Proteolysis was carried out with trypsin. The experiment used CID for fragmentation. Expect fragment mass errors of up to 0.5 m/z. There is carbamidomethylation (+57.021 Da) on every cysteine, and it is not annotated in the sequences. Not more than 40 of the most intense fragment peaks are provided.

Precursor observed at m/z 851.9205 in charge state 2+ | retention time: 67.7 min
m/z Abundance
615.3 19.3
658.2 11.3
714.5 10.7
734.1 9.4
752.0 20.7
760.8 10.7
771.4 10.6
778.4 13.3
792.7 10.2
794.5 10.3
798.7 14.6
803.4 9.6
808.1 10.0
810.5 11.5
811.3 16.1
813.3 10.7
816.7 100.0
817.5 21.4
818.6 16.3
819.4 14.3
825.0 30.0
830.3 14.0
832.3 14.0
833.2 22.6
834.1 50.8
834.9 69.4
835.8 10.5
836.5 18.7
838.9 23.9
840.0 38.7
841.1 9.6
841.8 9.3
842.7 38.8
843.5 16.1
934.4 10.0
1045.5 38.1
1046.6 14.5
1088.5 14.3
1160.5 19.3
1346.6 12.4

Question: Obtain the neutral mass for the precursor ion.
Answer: Mass (neutral) 1701.826 Da, computed as (m/z − 1.00728) × 2.

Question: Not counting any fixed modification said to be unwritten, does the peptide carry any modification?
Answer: No modifications to list.

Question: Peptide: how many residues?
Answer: It has 17 residues.

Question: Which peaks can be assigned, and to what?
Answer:
y6 615.3
y7 778.4
y10 1045.5
y11 1160.5
y13 1346.6
y15^2 752.0
y16^2 816.7
b7 658.2
b11 1088.5
parent-18^2 842.7
y10 iso1 1046.6

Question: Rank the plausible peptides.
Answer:
* AEGVGEDPLGYLANAAR, 99%

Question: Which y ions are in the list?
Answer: y6, y7, y10, y11, y13, y15 and y16.